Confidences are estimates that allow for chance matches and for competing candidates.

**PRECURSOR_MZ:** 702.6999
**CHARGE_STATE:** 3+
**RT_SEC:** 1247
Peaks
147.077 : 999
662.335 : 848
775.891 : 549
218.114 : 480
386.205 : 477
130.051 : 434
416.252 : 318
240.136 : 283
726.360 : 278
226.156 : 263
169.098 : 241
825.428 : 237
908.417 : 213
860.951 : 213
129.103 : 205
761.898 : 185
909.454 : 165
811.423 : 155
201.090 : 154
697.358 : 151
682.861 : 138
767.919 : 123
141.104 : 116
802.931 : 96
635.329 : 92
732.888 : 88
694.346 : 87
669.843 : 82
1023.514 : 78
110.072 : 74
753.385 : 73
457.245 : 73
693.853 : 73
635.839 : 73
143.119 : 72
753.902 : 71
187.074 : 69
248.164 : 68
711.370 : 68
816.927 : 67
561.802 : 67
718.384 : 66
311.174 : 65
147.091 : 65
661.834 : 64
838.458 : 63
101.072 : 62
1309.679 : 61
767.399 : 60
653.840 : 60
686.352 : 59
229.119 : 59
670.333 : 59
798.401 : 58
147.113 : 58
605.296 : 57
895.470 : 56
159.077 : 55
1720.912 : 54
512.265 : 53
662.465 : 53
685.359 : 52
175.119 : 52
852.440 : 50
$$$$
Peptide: DAPKPEQKGEEIEVVAPAAQ [high, 98%]
Modified residues: none; Chemical formula: C91H148N24O33; Calculated monoisotopic mass: 2105.0641 Da; Error: +6.5 ppm; Intensity explained: 63%; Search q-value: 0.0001; Source protein: Peptidoglycan-binding protein LysM (C3Y92_13745, A0A4P6HM01); Position in protein: 307-326; Precursor neutral mass: 2105.078 Da
Assignments: 147.077 y(1); 662.335 y(13)-NH3++; 775.891 b(14)++; 218.114 y(2); 386.205 y(4); 130.051 y(1)-NH3; 240.136 internal APA; 726.360 b(13)++; 226.156 internal PK; 169.098 internal AP; 825.428 b(15)++; 860.951 b(16)++; 201.090 y(2)-NH3; 141.104 internal AP-CO; 457.245 y(5); 187.074 b(2); 816.927 b(15)-NH3++; 311.174 internal APAA; 661.834 b(12)++; 101.072 Q immonium; 767.399 y(8)-NH3; 229.119 internal EV; 605.296 b(11)++; 159.077 a(2); 1720.912 b(16); 852.440 b(16)-NH3++

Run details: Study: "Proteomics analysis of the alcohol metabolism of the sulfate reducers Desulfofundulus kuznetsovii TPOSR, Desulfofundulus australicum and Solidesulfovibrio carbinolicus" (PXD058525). Experimental condition: material: cells; genotype: wild type; treatment: electron donor: methanol; dose: 20 mM; medium: sulfate basal medium with cobalt and vitamin B12; time: mid-exponential phase. Protease used: trypsin. Instrument = Orbitrap Exploris 480; fragmentation = HCD.